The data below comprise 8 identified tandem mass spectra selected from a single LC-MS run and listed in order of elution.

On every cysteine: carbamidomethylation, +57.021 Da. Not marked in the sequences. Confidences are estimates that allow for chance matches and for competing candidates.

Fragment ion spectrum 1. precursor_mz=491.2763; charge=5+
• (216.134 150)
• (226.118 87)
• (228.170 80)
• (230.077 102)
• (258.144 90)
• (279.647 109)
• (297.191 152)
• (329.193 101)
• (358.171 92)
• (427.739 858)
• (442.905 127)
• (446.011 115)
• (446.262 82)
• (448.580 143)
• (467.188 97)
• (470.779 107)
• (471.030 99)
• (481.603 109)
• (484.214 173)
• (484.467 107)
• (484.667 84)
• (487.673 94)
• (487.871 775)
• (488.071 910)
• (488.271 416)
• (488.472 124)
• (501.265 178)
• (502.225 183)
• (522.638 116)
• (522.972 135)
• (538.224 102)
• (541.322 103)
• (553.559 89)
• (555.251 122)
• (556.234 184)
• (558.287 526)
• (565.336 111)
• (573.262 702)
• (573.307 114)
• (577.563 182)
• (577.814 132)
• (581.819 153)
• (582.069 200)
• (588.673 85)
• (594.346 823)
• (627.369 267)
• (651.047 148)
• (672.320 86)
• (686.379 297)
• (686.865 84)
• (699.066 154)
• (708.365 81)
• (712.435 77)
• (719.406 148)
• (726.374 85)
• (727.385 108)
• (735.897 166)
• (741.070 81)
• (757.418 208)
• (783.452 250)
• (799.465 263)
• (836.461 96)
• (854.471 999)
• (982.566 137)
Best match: KNDGSAVSKKENIVKPAKGPQEK
Estimated probability: 99%
Other candidates: n/a
Cleavages seen: 14 of 22
Peak annotations: 501.265 y4 | 558.287 y5 +G | 279.647 y5++ | 686.379 y6 +K | 757.418 y7 +A | 854.471 y8 +P | 427.739 y8++ | 982.566 y9 +K | 541.322 y10++ +V | 719.406 y13++ +ENI | 783.452 y14++ +K | 522.638 y14+++ | 565.336 y15+++ +K | 594.346 y16+++ +S | 627.369 y17+++ +V | 651.047 y18+++ +A | 699.066 y20+++ +GS | 358.171 b3 +KND | 502.225 b5 +GS | 573.262 b6 +A | 735.897 b14++ | 258.144 y2-H2O | 836.461 y8-H2O | 226.118 b2-NH3 | 484.214 b5-H2O | 555.251 b6-H2O | 556.234 b6-NH3 | 727.385 b14-NH3++ | 487.673 prec-H2O^5 | 487.871 prec-NH3^5 | 216.134 internal SK | 228.170 internal VK | 230.077 internal ND | 297.191 internal KPA | 488.071 prec-NH3^5 isotope | 488.271 prec-NH3^5 2nd isotope | 488.472 prec-NH3^5 3rd isotope | 522.972 y14+++ isotope

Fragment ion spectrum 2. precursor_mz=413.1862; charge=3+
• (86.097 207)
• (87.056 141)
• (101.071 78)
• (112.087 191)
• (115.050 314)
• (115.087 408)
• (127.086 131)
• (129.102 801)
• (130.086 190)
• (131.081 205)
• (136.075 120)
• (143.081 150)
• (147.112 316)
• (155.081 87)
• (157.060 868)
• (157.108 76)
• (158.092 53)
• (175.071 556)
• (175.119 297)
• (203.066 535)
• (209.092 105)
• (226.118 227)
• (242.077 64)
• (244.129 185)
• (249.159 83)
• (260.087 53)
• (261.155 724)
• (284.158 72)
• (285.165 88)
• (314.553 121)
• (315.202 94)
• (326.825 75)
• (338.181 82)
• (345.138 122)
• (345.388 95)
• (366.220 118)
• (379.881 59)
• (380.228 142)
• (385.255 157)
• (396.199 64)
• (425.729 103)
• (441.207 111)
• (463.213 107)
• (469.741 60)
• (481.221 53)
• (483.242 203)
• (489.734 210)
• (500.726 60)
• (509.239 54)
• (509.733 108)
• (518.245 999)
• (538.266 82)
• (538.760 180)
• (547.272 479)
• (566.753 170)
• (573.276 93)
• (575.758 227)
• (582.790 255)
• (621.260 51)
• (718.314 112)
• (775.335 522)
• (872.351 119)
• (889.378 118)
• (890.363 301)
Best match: SDGPFRDSDNK
Estimated probability: 99%
Other candidates: n/a
Cleavages seen: 7 of 10
Peak annotations: 147.112 y1 +K | 261.155 y2 +N | 131.081 y2++ | 463.213 y4 +SD | 441.207 y7++ +FRD | 489.734 y8++ +P | 326.825 y8+++ | 518.245 y9++ +G | 575.758 y10++ +D | 203.066 b2 +SD | 260.087 b3 +G | 775.335 b7 | 129.102 y1-H2O | 130.086 y1-NH3 | 244.129 y2-NH3 | 481.221 y8-NH3++ | 509.239 y9-H2O++ | 509.733 y9-NH3++ | 566.753 y10-H2O++ | 242.077 b3-H2O | 175.071 a2 | 127.086 internal GP-CO | 155.081 internal GP | 718.314 internal PFRDSD | 87.056 N immonium | 112.087 R-NH3 immonium

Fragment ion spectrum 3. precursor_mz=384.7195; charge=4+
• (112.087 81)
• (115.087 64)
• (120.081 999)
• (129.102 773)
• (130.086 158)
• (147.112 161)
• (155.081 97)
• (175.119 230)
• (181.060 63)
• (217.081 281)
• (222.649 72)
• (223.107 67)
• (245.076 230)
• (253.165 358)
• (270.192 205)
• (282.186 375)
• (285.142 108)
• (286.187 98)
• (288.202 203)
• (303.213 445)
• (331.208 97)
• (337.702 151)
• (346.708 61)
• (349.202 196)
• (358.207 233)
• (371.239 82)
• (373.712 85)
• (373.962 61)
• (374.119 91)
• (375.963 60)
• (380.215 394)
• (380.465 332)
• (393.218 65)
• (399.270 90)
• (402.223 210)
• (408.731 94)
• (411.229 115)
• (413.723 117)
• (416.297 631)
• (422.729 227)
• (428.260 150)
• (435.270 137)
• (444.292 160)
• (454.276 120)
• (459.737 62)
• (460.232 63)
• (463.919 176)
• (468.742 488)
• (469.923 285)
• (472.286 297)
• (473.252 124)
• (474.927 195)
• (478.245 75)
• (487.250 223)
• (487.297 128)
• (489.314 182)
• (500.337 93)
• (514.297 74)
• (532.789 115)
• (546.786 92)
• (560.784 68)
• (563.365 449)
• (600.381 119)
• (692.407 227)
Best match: IRTTKDEEFIRK
Estimated probability: 99%
Other candidates: n/a
Cleavages seen: 11 of 11
Peak annotations: 147.112 y1 +K | 303.213 y2 +R | 416.297 y3 +I | 563.365 y4 +F | 282.186 y4++ | 692.407 y5 +E | 346.708 y5++ | 411.229 y6++ +E | 468.742 y7++ +D | 532.789 y8++ +K | 474.927 y11+++ +RTT | 270.192 b2 +IR | 371.239 b3 +T | 472.286 b4 +T | 600.381 b5 +K | 358.207 b6++ +D | 422.729 b7++ +E | 487.250 b8++ +E | 560.784 b9++ +F | 463.919 b11+++ +IR | 129.102 y1-H2O | 130.086 y1-NH3 | 286.187 y2-NH3 | 399.270 y3-NH3 | 337.702 y5-H2O++ | 402.223 y6-H2O++ | 459.737 y7-H2O++ | 460.232 y7-NH3++ | 253.165 b2-NH3 | 454.276 b4-H2O | 349.202 b6-H2O++ | 413.723 b7-H2O++ | 478.245 b8-H2O++ | 444.292 a4 | 380.215 prec-H2O++++ | 380.465 prec-NH3++++ | 217.081 internal DE-CO | 245.076 internal DE | 374.119 internal DEE | 487.297 internal RTTK | 112.087 R-NH3 immonium | 120.081 F immonium

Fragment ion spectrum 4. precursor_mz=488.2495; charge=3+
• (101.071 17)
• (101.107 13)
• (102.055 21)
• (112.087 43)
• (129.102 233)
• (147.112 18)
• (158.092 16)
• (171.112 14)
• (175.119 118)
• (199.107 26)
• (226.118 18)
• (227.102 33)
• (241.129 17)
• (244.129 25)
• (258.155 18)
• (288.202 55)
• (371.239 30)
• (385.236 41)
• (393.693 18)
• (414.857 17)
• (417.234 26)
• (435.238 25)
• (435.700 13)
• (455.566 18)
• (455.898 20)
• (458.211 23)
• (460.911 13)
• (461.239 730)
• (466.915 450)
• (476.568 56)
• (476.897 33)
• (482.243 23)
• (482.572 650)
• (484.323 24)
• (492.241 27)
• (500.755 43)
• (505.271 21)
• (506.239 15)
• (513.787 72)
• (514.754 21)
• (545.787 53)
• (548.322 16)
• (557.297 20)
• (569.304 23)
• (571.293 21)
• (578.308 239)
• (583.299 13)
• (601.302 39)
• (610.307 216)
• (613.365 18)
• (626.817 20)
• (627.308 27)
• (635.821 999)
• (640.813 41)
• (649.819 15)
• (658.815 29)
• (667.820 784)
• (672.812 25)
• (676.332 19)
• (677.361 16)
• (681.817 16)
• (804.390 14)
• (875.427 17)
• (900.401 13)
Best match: KDEQEREILM(ox)R
Estimated probability: 99%
Other candidates: n/a
Cleavages seen: 9 of 10
Peak annotations: 175.119 y1 +R | 435.238 y3 +LM(ox) | 548.322 y4 +I | 677.361 y5 +E | 417.234 y6++ +R | 545.787 y8++ +QE | 610.307 y9++ +E | 667.820 y10++ +D | 244.129 b2 +KD | 393.693 b6++ | 458.211 b7++ +E | 514.754 b8++ +I | 571.293 b9++ +L | 158.092 y1-NH3 | 258.155 y2-CH4SO | 371.239 y3-CH4SO | 484.323 y4-CH4SO | 613.365 y5-CH4SO | 385.236 y6-CH4SO++ | 513.787 y8-CH4SO++ | 578.308 y9-CH4SO++ | 601.302 y9-H2O++ | 635.821 y10-CH4SO++ | 658.815 y10-H2O++ | 226.118 b2-H2O | 227.102 b2-NH3 | 506.239 b8-NH3++ | 101.107 a1 | 466.915 prec-CH4SO+++ | 482.243 prec-H2O+++ | 482.572 prec-NH3+++ | 101.071 Q immonium | 102.055 E immonium | 112.087 R-NH3 immonium

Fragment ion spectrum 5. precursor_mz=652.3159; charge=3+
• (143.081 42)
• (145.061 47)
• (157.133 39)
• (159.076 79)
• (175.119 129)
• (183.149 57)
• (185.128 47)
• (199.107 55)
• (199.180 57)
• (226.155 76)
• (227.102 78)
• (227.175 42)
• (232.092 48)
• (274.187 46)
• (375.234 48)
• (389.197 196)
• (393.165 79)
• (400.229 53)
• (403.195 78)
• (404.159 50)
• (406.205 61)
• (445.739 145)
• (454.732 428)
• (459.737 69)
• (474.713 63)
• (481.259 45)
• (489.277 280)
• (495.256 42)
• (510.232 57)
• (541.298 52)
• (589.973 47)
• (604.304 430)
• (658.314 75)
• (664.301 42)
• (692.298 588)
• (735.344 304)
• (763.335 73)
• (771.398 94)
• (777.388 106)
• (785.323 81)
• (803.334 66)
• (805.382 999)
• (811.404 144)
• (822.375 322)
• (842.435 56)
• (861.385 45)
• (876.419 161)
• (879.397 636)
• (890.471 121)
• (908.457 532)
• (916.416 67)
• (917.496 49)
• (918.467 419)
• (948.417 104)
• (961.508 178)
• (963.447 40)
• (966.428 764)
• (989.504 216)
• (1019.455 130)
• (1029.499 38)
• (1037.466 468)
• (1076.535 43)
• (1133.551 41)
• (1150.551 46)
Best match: FSRDGEILASGSMDNTVR
Estimated probability: 99%
Other candidates: n/a
Cleavages seen: 12 of 17
Peak annotations: 175.119 y1 +R | 274.187 y2 +V | 375.234 y3 +T | 489.277 y4 +N | 604.304 y5 +D | 735.344 y6 +M | 822.375 y7 +S | 879.397 y8 +G | 966.428 y9 +S | 1037.466 y10 +A | 1150.551 y11 +L | 692.298 b6 | 805.382 b7 +I | 403.195 b7++ | 918.467 b8 +L | 459.737 b8++ | 989.504 b9 +A | 495.256 b9++ | 1076.535 b10 +S | 1133.551 b11 +G | 861.385 y8-H2O | 948.417 y9-H2O | 474.713 y9-H2O++ | 1019.455 y10-H2O | 510.232 y10-H2O++ | 664.301 a6 | 777.388 a7 | 890.471 a8 | 961.508 a9 | 145.061 internal SG | 157.133 internal LA-CO | 159.076 internal AS | 185.128 internal LA | 199.180 internal IL-CO | 227.175 internal IL | 232.092 internal SGS

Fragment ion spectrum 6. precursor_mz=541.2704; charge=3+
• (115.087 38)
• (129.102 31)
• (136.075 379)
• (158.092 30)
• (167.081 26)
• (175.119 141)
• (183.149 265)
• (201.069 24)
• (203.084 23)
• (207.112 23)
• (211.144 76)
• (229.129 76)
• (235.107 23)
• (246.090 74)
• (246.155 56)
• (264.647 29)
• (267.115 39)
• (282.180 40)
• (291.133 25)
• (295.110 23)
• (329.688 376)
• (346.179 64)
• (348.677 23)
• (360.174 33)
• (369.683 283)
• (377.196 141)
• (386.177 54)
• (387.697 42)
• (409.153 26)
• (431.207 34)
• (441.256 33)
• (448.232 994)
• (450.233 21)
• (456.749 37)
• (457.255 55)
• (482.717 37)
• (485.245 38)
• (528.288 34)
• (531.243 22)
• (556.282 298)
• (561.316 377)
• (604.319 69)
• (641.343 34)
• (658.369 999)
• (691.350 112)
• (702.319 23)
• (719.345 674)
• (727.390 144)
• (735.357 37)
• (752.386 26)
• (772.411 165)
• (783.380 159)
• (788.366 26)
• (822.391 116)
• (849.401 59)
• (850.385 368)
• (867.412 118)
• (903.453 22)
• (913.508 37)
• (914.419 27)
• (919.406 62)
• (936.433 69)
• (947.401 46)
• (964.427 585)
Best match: DNRVAYMNPIAMAR
Estimated probability: 99%
Other candidates: n/a
Cleavages seen: 11 of 13
Peak annotations: 175.119 y1 +R | 246.155 y2 +A | 377.196 y3 +M | 448.232 y4 +A | 561.316 y5 +I | 658.369 y6 +P | 329.688 y6++ | 772.411 y7 +N | 903.453 y8 +M | 386.177 b3 +DNR | 485.245 b4 +V | 556.282 b5 +A | 719.345 b6 +Y | 360.174 b6++ | 850.385 b7 +M | 964.427 b8 +N | 482.717 b8++ | 531.243 b9++ +P | 158.092 y1-NH3 | 229.129 y2-NH3 | 431.207 y4-NH3 | 641.343 y6-NH3 | 702.319 b6-NH3 | 947.401 b8-NH3 | 528.288 a5 | 691.350 a6 | 822.391 a7 | 936.433 a8 | 183.149 internal PI-CO | 203.084 internal AM | 207.112 internal AY-CO | 211.144 internal PI | 235.107 internal AY | 246.090 internal MN | 267.115 internal YM-CO | 282.180 internal PIA | 295.110 internal YM | 409.153 internal YMN | 441.256 internal NRVA | 136.075 Y immonium

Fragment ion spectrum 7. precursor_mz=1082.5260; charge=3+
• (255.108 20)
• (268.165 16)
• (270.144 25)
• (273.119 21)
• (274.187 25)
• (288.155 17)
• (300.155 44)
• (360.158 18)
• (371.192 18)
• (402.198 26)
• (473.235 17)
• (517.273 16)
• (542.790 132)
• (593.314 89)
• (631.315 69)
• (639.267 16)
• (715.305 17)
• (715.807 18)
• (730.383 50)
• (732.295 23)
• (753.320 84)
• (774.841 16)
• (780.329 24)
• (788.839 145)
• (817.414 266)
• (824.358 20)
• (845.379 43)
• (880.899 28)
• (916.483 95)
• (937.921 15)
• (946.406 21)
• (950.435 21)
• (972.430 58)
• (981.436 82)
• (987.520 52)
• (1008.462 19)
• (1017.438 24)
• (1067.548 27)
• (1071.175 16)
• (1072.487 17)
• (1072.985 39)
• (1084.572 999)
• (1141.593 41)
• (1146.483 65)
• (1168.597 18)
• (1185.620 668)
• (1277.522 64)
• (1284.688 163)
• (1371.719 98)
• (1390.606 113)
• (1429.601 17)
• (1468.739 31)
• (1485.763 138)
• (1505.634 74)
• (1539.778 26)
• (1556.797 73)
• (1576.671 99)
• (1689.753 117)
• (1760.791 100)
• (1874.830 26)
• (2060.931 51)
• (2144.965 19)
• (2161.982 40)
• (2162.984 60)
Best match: FSDNYYRAEMIDALANSVTPAVSVNNEVR
Estimated probability: 99%
Other candidates: n/a
Cleavages seen: 20 of 28
Peak annotations: 274.187 y2 +VR | 517.273 y4 +NE | 631.315 y5 +N | 730.383 y6 +V | 817.414 y7 +S | 916.483 y8 +V | 987.520 y9 +A | 1084.572 y10 +P | 542.790 y10++ | 1185.620 y11 +T | 593.314 y11++ | 1284.688 y12 +V | 1371.719 y13 +S | 1485.763 y14 +N | 1556.797 y15 +A | 946.406 b7 | 1017.438 b8 +A | 1146.483 b9 +E | 1277.522 b10 +M | 639.267 b10++ | 1390.606 b11 +I | 1505.634 b12 +D | 753.320 b12++ | 1576.671 b13 +A | 788.839 b13++ | 1689.753 b14 +L | 845.379 b14++ | 1760.791 b15 +A | 880.899 b15++ | 1874.830 b16 +N | 937.921 b16++ | 981.436 b17++ +S | 2060.931 b18 +V | 2161.982 b19 +T | 1067.548 y10-NH3 | 1168.597 y11-NH3 | 1468.739 y14-NH3 | 1539.778 y15-NH3 | 780.329 b13-NH3++ | 972.430 b17-H2O++ | 2144.965 b19-NH3 | 1072.487 b19-H2O++ | 1072.985 b19-NH3++ | 255.108 internal ANS-H2O | 268.165 internal PAV | 270.144 internal TPA | 273.119 internal ANS | 288.155 internal SVT | 300.155 internal IDA | 360.158 internal MID | 371.192 internal DALA | 402.198 internal NSVT | 2162.984 b19 isotope

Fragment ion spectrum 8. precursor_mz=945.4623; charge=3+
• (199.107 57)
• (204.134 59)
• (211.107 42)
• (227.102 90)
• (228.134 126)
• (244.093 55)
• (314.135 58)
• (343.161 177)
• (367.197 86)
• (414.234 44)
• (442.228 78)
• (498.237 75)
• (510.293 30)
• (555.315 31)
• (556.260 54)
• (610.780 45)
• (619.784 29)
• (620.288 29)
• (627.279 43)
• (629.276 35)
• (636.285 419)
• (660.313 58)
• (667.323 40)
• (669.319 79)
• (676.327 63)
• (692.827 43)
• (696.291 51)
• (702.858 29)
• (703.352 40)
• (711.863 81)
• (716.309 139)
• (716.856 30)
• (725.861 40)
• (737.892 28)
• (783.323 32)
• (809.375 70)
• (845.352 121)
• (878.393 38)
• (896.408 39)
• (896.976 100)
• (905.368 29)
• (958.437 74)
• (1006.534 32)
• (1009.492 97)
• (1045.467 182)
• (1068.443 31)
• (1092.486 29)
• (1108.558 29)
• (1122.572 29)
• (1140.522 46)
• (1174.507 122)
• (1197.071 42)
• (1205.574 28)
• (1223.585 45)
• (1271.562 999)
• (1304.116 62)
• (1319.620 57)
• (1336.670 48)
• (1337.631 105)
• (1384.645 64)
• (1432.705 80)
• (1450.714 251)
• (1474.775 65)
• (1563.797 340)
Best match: VQDVISINHDESLLPESLESMMYGK
Estimated probability: 99%
Other candidates: n/a
Cleavages seen: 17 of 24
Peak annotations: 204.134 y2 +GK | 367.197 y3 +Y | 498.237 y4 +M | 629.276 y5 +M | 716.309 y6 +S | 845.352 y7 +E | 958.437 y8 +L | 1045.467 y9 +S | 1174.507 y10 +E | 1271.562 y11 +P | 636.285 y11++ | 1384.645 y12 +L | 692.827 y12++ | 1140.522 y20++ | 1197.071 y21++ +I | 1304.116 y23++ +DV | 228.134 b2 +VQ | 343.161 b3 +D | 442.228 b4 +V | 555.315 b5 +I | 1006.534 b9 | 1337.631 b12 +DES | 669.319 b12++ | 1450.714 b13 +L | 725.861 b13++ | 1563.797 b14 +L | 627.279 y11-H2O++ | 211.107 b2-NH3 | 1319.620 b12-H2O | 660.313 b12-H2O++ | 1432.705 b13-H2O | 716.856 b13-H2O++ | 414.234 a4 | 199.107 internal PE-CO | 227.102 internal PE | 244.093 internal QD | 314.135 internal PES | 556.260 internal PESLE

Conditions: Material from Homo sapiens was analysed. Sample conditions: strain: HEK293T; material: cells. Enzymatic digestion was performed using trypsin. Fragmentation technique: HCD.